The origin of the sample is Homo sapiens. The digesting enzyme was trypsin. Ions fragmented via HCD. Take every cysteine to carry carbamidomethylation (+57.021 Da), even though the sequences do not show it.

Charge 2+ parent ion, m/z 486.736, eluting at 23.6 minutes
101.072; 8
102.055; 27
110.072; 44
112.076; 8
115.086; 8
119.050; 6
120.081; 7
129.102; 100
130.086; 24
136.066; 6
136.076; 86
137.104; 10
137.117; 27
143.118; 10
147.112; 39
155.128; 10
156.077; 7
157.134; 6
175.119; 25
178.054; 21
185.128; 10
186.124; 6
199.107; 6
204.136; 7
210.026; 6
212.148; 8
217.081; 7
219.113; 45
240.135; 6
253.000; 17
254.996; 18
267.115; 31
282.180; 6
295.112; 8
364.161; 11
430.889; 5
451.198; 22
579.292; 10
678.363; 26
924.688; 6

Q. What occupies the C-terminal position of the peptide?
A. Lysine, written K.

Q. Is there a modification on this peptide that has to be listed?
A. No modification to report.

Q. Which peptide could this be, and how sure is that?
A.
1) YMVKSCGK (confidence 99%)

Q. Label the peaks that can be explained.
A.
- 129.102: y1-H2O+
- 130.086: y1-NH3+
- 136.076: imm. Y
- 147.112: y1+
- 186.124: y2-H2O+
- 204.136: y2+
- 267.115: a2+
- 295.112: b2+
- 364.161: y3+
- 451.198: y4+
- 579.292: y5+
- 678.363: y6+

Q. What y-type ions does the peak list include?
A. y1, y2, y3, y4, y5 and y6.